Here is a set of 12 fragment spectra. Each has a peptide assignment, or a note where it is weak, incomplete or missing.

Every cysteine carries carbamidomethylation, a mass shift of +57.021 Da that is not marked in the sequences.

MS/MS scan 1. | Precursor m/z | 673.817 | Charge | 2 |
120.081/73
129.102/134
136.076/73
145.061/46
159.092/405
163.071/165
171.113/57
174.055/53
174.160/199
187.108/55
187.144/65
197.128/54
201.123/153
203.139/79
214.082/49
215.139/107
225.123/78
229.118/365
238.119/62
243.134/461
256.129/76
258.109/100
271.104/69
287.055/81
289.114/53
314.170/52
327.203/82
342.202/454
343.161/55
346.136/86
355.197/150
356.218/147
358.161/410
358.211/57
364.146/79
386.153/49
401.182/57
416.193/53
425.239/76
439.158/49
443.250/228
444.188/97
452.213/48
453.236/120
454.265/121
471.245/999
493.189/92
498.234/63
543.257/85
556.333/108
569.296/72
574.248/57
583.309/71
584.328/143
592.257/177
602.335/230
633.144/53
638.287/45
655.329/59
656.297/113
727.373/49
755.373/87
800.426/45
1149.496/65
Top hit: VDWPSAVVEGGSSG (95%)
Modifications: none | Bonds covered: 6 of 13
Interpreted peaks: y_2-H2O = 145.06, imm. W = 159.09, y_2 = 163.07, a_2 = 187.11, y_4-H2O = 289.11, y_5-H2O = 346.14, y_5 = 364.15, b_3 = 401.18, y_6 = 493.19, b_4 = 498.23, y_7-H2O = 574.25, y_7 = 592.26, a_7 = 727.37, b_7 = 755.37

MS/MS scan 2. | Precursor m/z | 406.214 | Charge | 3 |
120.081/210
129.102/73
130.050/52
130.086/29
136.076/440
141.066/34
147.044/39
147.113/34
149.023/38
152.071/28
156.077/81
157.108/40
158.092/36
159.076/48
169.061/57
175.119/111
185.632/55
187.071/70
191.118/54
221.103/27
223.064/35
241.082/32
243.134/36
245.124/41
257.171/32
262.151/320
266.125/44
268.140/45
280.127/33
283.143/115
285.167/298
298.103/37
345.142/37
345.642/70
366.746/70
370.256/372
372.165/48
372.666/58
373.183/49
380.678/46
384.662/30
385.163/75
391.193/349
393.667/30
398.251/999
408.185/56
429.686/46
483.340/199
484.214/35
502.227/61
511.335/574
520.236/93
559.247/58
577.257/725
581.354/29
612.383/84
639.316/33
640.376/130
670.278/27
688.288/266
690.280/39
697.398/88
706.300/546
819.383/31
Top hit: RQLLEGEESR (99%)
Modifications: none | Bonds covered: 8 of 9
Interpreted peaks: y_1-H2O = 157.11, y_1-NH3 = 158.09, EG-CO internal = 159.08, EG-H2O internal = 169.06, y_1 = 175.12, EG internal = 187.07, b_3-NH3^2+ = 191.12, LE internal = 243.13, y_2-NH3 = 245.12, a_2 = 257.17, y_2 = 262.15, b_2-NH3 = 268.14, y_5-H2O^2+ = 280.13, b_2 = 285.17, y_6-NH3^2+ = 345.14, a_3 = 370.26, y_3-H2O = 373.18, y_3 = 391.19, b_3 = 398.25, a_4 = 483.34, y_4-H2O = 502.23, b_4 = 511.34, y_4 = 520.24, y_5-H2O = 559.25, y_5 = 577.26, a_5 = 612.38, b_5 = 640.38, y_6-H2O = 688.29, b_6 = 697.40, y_6 = 706.30, y_7 = 819.38

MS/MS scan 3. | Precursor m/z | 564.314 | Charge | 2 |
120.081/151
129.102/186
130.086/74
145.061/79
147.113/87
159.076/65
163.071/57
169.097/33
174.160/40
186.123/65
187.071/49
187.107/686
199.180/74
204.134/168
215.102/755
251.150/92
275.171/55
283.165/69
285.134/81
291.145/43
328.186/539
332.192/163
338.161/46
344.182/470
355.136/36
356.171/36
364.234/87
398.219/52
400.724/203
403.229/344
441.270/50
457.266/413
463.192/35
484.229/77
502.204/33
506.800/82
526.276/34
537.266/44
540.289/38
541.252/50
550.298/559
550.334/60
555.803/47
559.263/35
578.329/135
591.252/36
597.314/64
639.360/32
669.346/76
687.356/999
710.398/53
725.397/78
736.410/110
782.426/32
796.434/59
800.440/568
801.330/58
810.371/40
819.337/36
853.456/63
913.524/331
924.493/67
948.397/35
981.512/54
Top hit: DVLLHFAGAGK (99%)
Modifications: none | Bonds covered: 10 of 10
Interpreted peaks: imm. F = 120.08, y_1-H2O = 129.10, y_1-NH3 = 130.09, y_1 = 147.11, y_2-H2O = 186.12, a_2 = 187.11, y_2 = 204.13, b_2 = 215.10, LH internal = 251.15, y_3 = 275.17, HF internal = 285.13, b_3 = 328.19, y_4 = 332.19, y_7^2+ = 344.18, HFA internal = 356.17, LLH internal = 364.23, LHF internal = 398.22, y_8^2+ = 400.72, y_5 = 403.23, b_4 = 441.27, y_9^2+ = 457.27, y_10^2+ = 506.80, y_6 = 550.30, a_5 = 550.33, p-NH3^2+ = 555.80, b_5 = 578.33, y_7 = 687.36, b_6 = 725.40, b_7 = 796.43, y_8 = 800.44, b_8 = 853.46, y_9 = 913.52, b_9 = 924.49, b_10 = 981.51

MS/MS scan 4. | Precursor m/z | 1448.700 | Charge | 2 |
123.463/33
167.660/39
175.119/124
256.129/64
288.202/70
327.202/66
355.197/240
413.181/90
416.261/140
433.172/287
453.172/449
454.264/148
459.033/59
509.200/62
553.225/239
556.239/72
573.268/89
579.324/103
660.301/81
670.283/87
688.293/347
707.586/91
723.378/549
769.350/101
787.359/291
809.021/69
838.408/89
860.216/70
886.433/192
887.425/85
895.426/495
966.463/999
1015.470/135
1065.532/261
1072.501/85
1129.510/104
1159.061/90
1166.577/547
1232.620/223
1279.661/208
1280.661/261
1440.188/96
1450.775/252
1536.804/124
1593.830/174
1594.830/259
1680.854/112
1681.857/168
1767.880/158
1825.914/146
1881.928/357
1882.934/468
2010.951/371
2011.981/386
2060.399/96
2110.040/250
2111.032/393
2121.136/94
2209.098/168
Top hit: VDW[Dioxidation]PSAVVEGGSSGSGLLTVAGDGSYQLR (85%); else none of these (15%)
Modifications: dioxidation on W3 | Bonds covered: 21 of 28
Interpreted peaks: y_1 = 175.12, PSA internal = 256.13, y_2 = 288.20, PSAV internal = 355.20, y_3 = 416.26, b_3 = 433.17, PSAVV internal = 454.26, y_4 = 579.32, a_6 = 660.30, b_6-H2O = 670.28, b_6 = 688.29, y_6 = 723.38, b_7-H2O = 769.35, b_7 = 787.36, y_7 = 838.41, b_8 = 886.43, y_8 = 895.43, y_9 = 966.46, b_9 = 1015.47, y_10 = 1065.53, b_10 = 1072.50, b_11 = 1129.51, y_11 = 1166.58, y_26^2+ = 1232.62, y_12 = 1279.66, y_12 M+1 = 1280.66, p-NH3^2+ = 1440.19, y_15 = 1536.80, y_16 = 1593.83, y_16 M+1 = 1594.83, y_17 = 1680.85, y_17 M+1 = 1681.86, y_18 = 1767.88, y_20 = 1881.93, y_20 M+1 = 1882.93, y_22 = 2110.04, y_22 M+1 = 2111.03, y_23 = 2209.10

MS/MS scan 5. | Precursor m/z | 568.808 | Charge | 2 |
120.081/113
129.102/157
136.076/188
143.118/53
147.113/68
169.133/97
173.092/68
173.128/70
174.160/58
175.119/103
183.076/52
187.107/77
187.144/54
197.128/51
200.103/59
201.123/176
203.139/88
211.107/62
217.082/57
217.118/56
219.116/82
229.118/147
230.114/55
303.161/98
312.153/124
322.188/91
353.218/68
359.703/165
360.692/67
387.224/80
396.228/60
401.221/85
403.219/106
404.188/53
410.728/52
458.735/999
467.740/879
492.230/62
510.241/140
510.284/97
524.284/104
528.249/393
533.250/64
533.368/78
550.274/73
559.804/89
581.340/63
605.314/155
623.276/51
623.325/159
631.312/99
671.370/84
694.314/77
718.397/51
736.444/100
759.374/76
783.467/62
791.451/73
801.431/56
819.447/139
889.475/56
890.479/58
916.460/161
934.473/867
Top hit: ESHRLPVDIA (99%)
Modifications: none | Bonds covered: 8 of 9
Interpreted peaks: PV-CO internal = 169.13, PV internal = 197.13, DI-CO internal = 201.12, y_2 = 203.14, b_2 = 217.08, DI internal = 229.12, b_5-H2O^2+ = 303.16, PVD internal = 312.15, b_6^2+ = 360.69, b_7-H2O^2+ = 401.22, b_8-H2O^2+ = 458.74, b_8^2+ = 467.74, b_4-H2O = 492.23, b_4 = 510.24, b_9^2+ = 524.28, p-H2O^2+ = 559.80, b_5-H2O = 605.31, b_5 = 623.33, y_7 = 783.47, a_7 = 791.45, b_7-H2O = 801.43, b_7 = 819.45, b_8-H2O = 916.46, b_8 = 934.47

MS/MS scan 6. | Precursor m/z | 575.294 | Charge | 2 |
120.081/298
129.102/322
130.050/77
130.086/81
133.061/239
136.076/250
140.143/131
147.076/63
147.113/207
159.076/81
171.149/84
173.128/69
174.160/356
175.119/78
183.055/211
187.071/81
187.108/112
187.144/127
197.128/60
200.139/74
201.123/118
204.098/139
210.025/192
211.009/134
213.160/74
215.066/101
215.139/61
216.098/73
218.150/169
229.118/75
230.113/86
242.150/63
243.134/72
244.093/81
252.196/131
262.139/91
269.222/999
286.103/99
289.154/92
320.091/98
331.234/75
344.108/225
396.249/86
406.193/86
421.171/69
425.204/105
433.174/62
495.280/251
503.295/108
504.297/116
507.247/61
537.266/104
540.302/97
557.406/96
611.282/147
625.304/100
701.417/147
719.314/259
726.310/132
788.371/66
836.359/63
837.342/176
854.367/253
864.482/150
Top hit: GM[Oxidation]DIVIVTTAN (80%); else none of these (20%)
Interpreted peaks: y_1 = 133.06, y_2-NH3 = 187.07, y_2 = 204.10, b_3 = 320.09, y_4 = 406.19, b_4 = 433.17

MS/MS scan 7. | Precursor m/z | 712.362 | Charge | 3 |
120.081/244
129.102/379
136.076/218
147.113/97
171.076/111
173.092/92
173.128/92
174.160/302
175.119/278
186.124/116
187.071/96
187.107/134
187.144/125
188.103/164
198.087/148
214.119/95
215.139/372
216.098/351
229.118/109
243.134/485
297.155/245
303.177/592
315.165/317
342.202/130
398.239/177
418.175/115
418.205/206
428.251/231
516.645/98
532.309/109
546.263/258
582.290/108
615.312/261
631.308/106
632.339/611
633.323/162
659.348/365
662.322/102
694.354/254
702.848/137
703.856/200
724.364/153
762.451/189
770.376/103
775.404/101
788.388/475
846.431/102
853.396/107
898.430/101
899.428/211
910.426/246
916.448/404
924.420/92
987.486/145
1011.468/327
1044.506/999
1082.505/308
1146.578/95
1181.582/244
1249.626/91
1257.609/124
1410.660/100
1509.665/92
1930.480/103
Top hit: NTVIIM[Oxidation]TSNVGAQELQDQR via the M+2 peak (99%)
Modifications: oxidation on M6 | Bonds covered: 13 of 18
Interpreted peaks: y_1 = 175.12, NV-CO internal = 186.12, a_2 = 188.10, b_2-H2O = 198.09, NV internal = 214.12, EL-CO internal = 215.14, b_2 = 216.10, EL internal = 243.13, b_3-H2O = 297.16, y_2 = 303.18, b_3 = 315.17, y_3 = 418.21, b_4 = 428.25, y_4 = 546.26, y_5 = 659.35, y_6-H2O = 770.38, y_6 = 788.39, y_7-H2O = 898.43, y_7-NH3 = 899.43, y_7 = 916.45, y_8 = 987.49, y_9 = 1044.51, b_11 = 1146.58, y_11 = 1257.61

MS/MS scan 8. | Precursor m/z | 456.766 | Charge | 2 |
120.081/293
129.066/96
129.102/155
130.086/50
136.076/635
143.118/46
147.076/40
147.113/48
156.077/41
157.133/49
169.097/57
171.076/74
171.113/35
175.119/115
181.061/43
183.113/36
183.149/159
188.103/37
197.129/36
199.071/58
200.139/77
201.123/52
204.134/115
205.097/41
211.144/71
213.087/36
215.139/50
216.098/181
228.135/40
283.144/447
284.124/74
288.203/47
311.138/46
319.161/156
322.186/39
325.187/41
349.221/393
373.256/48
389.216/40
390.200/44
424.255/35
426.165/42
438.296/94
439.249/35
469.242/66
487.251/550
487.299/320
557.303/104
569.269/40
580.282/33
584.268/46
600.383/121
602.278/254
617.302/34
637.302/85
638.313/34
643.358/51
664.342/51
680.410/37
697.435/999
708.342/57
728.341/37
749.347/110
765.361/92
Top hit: TNPINVVR (99%)
Modifications: none | Bonds covered: 5 of 7
Interpreted peaks: y_1 = 175.12, a_2 = 188.10, b_2-NH3 = 199.07, b_2 = 216.10, NPI internal = 325.19, y_6^2+ = 349.22, y_3 = 373.26, PINV internal = 424.26, y_4 = 487.30, y_5 = 600.38, y_6-NH3 = 680.41, y_6 = 697.44

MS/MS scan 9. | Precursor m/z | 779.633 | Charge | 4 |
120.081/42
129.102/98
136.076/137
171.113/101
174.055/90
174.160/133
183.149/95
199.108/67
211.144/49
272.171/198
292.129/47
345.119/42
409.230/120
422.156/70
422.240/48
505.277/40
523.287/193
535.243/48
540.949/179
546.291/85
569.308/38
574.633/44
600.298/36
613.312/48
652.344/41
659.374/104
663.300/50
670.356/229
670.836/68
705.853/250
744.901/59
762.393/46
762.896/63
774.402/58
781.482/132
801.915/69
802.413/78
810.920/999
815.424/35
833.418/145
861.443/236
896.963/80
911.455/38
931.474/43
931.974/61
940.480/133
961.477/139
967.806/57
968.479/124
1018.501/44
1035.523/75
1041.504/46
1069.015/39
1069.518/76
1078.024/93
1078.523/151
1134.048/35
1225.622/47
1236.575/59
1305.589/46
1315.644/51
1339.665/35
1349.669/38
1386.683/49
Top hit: TPPAGVFYQGW[Dioxidation]SATPIANGSLGHDIHHPR (90%)
Modifications: dioxidation on W11 | Bonds covered: 21 of 28
Interpreted peaks: imm. F = 120.08, imm. Y = 136.08, a_2 = 171.11, PI-CO internal = 183.15, b_2 = 199.11, PI internal = 211.14, y_2 = 272.17, YQ internal = 292.13, y_3 = 409.23, PPAGV internal = 422.24, b_6-H2O = 505.28, b_6 = 523.29, y_15^3+ = 540.95, y_4 = 546.29, PPAGVF internal = 569.31, y_16^3+ = 574.63, y_11^2+ = 613.31, b_7-H2O = 652.34, y_5 = 659.37, b_7 = 670.36, y_13^2+ = 705.85, y_14^2+ = 762.39, y_14^2+ M+1 = 762.90, y_6 = 774.40, y_15-H2O^2+ = 801.92, y_15-NH3^2+ = 802.41, y_15^2+ = 810.92, b_8 = 833.42, y_16^2+ = 861.44, y_17^2+ = 896.96, y_7 = 911.46, y_18-H2O^2+ = 931.47, y_18-NH3^2+ = 931.97, y_18^2+ = 940.48, b_9 = 961.48, y_8 = 968.48, b_10 = 1018.50, y_20-H2O^2+ = 1069.02, y_20-NH3^2+ = 1069.52, y_20^2+ = 1078.02, y_20^2+ M+1 = 1078.52, y_11 = 1225.62, b_11 = 1236.58, b_12-H2O = 1305.59, y_12 = 1339.67

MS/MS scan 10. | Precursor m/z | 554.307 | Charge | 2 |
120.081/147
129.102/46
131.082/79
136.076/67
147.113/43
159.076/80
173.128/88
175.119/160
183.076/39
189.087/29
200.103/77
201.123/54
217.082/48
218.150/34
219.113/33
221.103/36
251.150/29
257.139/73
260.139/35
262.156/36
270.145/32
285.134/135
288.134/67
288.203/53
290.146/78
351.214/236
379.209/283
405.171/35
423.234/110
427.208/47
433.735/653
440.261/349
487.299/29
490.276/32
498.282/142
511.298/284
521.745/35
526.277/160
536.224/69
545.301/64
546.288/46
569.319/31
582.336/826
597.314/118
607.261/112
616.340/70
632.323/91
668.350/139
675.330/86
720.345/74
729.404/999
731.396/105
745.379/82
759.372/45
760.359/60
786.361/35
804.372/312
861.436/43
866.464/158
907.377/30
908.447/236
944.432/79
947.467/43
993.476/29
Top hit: AGIHFAAPPAR (99%)
Modifications: none | Bonds covered: 7 of 10
Interpreted peaks: imm. F = 120.08, y_1 = 175.12, FA internal = 219.11, IH internal = 251.15, HF-CO internal = 257.14, HF internal = 285.13, a_4 = 351.21, b_4 = 379.21, y_4-NH3 = 423.23, HFAA internal = 427.21, y_8^2+ = 433.74, y_4 = 440.26, y_9^2+ = 490.28, a_5 = 498.28, y_5 = 511.30, b_5 = 526.28, p-H2O^2+ = 545.30, a_6 = 569.32, y_6 = 582.34, b_6 = 597.31, b_7 = 668.35, y_7 = 729.40, y_8 = 866.46

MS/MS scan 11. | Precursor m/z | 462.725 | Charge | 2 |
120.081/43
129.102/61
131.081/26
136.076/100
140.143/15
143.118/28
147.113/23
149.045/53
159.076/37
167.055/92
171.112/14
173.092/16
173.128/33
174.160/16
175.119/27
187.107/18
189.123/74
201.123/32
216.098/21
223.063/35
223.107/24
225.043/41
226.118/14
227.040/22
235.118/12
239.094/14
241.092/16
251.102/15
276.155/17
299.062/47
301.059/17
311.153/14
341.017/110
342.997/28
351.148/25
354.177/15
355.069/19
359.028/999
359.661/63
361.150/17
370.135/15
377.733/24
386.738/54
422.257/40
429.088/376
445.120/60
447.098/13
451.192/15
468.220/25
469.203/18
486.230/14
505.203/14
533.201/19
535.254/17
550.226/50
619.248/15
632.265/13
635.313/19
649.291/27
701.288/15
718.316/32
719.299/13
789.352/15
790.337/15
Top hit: YSQGNVSAV (75%); else none of these (25%)
Interpreted peaks: imm. Y = 136.08, y_2-H2O = 171.11, y_2 = 189.12, a_2 = 223.11, b_2 = 251.10, y_3 = 276.16, b_3-H2O = 361.15, b_5-NH3 = 533.20, b_5 = 550.23, b_6-NH3 = 632.27, b_6 = 649.29, b_7-H2O = 718.32, b_7-NH3 = 719.30, b_8-H2O = 789.35, b_8-NH3 = 790.34

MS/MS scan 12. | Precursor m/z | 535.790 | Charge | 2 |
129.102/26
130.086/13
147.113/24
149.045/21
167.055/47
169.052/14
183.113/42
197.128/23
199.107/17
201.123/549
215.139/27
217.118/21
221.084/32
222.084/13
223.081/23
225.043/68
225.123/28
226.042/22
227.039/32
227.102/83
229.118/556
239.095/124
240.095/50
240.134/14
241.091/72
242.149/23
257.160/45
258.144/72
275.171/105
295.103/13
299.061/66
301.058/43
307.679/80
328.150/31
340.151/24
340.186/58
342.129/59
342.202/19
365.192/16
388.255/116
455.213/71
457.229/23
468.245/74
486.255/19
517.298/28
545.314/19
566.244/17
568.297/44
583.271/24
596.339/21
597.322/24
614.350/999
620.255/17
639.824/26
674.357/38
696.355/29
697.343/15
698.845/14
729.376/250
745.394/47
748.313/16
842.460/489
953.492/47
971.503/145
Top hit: VEIDPEIQK (50%); else VELDPEIQK (50%)
Mass alone cannot separate the I and L versions.
Interpreted peaks (first sequence): y_1-H2O = 129.10, y_1-NH3 = 130.09, y_1 = 147.11, PE-CO internal = 199.11, a_2 = 201.12, PE internal = 227.10, b_2 = 229.12, IQ internal = 242.15, y_2-H2O = 257.16, y_2-NH3 = 258.14, y_2 = 275.17, y_5^2+ = 307.68, PEI internal = 340.19, DPE internal = 342.13, b_3 = 342.20, y_6^2+ = 365.19, y_3 = 388.26, EIDP internal = 455.21, b_4 = 457.23, PEIQ internal = 468.25, y_8^2+ = 486.26, y_4 = 517.30, y_5-H2O = 596.34, y_5-NH3 = 597.32, y_5 = 614.35, y_6 = 729.38, y_7 = 842.46, y_8-H2O = 953.49, y_8 = 971.50

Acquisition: The enzyme used for digestion was trypsin. The instrument was Q Exactive.